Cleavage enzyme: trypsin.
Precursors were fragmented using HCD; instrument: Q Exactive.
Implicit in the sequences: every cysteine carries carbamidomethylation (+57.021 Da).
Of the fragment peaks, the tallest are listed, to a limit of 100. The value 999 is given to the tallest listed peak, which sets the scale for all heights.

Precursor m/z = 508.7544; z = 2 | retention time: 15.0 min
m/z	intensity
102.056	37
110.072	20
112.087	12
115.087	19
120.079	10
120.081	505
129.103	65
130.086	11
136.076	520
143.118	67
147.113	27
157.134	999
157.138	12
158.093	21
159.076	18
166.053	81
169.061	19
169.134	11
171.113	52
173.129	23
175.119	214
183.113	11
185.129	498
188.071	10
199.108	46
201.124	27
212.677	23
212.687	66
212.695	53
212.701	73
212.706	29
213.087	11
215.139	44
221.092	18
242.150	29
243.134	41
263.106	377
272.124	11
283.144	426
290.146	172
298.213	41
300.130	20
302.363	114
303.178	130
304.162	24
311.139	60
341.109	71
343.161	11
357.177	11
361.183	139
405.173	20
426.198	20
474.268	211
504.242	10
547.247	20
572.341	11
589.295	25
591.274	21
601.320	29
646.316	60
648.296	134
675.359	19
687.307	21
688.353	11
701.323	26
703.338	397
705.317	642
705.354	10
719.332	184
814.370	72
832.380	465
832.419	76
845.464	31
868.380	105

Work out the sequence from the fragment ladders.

The precursor at m/z 508.7544 with charge 2+ has a neutral mass of 1015.494 Da.

With water plus a proton (19.018) as the starting point, the y ladder from the C-terminus reads:
y1 175.119: +156.101 = R
y2 304.162: +129.043 = E
y3 361.183: +57.021 = G
y4 474.268: +113.085 = L/I
y5 589.295: +115.027 = D
y6 646.316: +57.021 = G
y7 703.338: +57.022 = G
y8 832.380: +129.042 = E
MH+ exceeds the last y ion by 184.12, corresponding to a gap that fits A + L/I (order open)

Putting the steps together: [gap 184.12]EGGDLGER. This is not a full sequence. Mass does not tell L from I, so L stands for either.

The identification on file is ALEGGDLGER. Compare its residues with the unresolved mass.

The gap of 184.12 is AL, calculated 184.121.
Its calculated mass is 1015.493 Da, and the precursor gives 1015.494.

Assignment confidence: 99%
Fragment annotation: 175.119 (y1) | 304.162 (y2) | 361.183 (y3) | 474.268 (y4) | 589.295 (y5) | 646.316 (y6) | 703.338 (y7) | 832.380 (y8) | 185.129 (b2) | 158.093 (y1-NH3) | 814.370 (y8-H2O) | 157.134 (a2) | 343.161 (internal-GGDL) | 357.177 (internal-LEGG) | 102.056 (immonium E) | 112.087 (immonium R-NH3)